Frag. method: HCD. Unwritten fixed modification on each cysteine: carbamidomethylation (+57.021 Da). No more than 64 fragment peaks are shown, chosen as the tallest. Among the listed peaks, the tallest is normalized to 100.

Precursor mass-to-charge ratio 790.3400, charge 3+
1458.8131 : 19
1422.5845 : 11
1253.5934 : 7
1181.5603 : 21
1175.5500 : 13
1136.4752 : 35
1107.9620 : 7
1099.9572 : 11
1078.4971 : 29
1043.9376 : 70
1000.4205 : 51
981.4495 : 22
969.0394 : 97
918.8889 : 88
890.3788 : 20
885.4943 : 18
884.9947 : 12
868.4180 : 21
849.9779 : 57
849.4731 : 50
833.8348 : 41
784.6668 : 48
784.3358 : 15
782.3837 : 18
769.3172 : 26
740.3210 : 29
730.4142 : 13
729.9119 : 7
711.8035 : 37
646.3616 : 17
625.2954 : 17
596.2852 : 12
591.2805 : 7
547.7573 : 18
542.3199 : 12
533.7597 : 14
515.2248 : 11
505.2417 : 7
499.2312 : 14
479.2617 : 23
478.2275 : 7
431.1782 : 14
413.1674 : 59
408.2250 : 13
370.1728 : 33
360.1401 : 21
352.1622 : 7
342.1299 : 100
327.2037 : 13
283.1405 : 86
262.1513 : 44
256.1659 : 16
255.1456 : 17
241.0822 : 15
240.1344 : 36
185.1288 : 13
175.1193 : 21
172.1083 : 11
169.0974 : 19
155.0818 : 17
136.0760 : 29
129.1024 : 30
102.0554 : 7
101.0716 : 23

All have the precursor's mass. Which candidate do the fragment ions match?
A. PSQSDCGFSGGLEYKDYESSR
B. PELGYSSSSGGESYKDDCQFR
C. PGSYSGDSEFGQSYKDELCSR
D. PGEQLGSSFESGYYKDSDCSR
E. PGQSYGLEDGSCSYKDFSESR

Result: E, PGQSYGLEDGSCSYKDFSESR.

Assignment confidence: 0.99
Interpreted peaks: y16++ 918.8889, b3+ 283.1405, y18++ 1043.9376, y17++ 1000.4205, precursor-NH3+++ 784.6668, y2+ 262.1513, y14++ 833.8348, y12++ 711.8035, y20++ 1136.4752, b4+ 370.1728, y6+ 740.3210, Y immonium 136.0760, y13++ 769.3172, Q immonium 101.0716, y7+ 868.4180, y1+ 175.1193, y15++ 890.3788, y5+ 625.2954, a3+ 255.1456, b2+ 155.0818, precursor-H2O+++ 784.3358, y12+ 1422.5845, b5-H2O+ 515.2248, y19++ 1107.9620, b4-H2O+ 352.1622, y4+ 478.2275, E immonium 102.0554